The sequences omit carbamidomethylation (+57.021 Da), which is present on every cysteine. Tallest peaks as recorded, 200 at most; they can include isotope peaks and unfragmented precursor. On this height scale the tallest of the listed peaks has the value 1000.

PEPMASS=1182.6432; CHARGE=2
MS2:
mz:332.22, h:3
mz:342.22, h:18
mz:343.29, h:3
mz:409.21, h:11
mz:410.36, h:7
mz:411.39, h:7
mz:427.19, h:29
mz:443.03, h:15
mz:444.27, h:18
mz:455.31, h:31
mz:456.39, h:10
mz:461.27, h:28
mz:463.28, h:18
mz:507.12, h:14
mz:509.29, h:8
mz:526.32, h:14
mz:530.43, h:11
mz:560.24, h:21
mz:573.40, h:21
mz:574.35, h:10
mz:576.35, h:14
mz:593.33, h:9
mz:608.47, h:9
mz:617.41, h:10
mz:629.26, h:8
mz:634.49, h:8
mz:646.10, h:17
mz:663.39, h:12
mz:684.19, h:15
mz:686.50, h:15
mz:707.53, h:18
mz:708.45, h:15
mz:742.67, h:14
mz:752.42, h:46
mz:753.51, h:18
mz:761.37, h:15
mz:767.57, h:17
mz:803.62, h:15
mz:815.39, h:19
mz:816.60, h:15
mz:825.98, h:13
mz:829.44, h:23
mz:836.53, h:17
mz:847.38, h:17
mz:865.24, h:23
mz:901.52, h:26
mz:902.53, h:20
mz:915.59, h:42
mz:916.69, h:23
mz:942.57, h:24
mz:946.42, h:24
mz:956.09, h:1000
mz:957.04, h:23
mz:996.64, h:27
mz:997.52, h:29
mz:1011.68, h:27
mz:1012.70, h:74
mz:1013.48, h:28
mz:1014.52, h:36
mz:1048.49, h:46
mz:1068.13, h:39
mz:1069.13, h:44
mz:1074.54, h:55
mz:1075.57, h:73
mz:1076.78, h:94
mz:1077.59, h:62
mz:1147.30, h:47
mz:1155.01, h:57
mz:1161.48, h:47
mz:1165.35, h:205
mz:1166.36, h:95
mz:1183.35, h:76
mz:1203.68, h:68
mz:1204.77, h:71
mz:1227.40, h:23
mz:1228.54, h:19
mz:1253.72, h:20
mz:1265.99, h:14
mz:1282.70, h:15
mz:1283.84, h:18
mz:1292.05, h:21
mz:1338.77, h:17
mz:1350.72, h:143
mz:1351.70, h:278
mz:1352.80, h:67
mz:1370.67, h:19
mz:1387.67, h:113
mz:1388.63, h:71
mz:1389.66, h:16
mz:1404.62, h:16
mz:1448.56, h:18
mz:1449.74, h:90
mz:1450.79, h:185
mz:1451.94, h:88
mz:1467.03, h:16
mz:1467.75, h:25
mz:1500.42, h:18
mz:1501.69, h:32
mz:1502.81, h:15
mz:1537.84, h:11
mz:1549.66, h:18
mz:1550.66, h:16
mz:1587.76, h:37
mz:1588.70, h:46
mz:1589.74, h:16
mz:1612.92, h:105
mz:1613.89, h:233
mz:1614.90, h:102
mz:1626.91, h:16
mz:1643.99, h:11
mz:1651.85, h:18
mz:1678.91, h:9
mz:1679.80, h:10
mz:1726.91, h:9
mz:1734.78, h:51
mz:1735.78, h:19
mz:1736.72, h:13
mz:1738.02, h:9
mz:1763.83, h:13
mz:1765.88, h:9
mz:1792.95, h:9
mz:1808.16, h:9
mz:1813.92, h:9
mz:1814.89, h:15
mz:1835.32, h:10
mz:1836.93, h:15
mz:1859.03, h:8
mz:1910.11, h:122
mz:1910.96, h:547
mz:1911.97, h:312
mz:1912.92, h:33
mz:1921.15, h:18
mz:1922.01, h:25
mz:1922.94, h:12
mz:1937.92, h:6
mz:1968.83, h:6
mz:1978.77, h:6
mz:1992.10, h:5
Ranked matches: {"IDLIPSLYVFECVELELALK": 0.99}
Modified residues: only the fixed ones
Molecular formula: C111H178N22O32S
Mass error: +0.9 ppm
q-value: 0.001
Protein match: Nuclear pore complex protein Nup88 (NUP88, Q99567)
Position in protein: 357-376
Species: Homo sapiens
Precursor neutral mass: 2363.272 Da
Stretches of unproven order: I1-I4, P5-L7, V13-L15, E16-K20
Identified fragments:
1450.79 b12
1350.72 y11
1910.11 y16
1612.92 y13
1449.74 y12
1451.94 b12 M+1
1203.68 y10
1074.54 y9
752.42 b7
915.59 b8
1014.52 b9
455.31 b4
996.64 b9-H2O
916.69 b8 M+1
573.40 y5
753.51 b7 M+1
574.35 y5 M+1
456.39 b4 M+1

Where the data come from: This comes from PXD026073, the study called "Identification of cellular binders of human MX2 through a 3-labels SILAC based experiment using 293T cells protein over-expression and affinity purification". The sample under study is from Homo sapiens. The sample: strain: 293T; material: cell lysate; extract: streptavidin affinity purification. The peptides come from proteins digested with trypsin. Source instrument: LTQ Orbitrap Velos. MS2 resolution: low (0.5 m/z tolerance).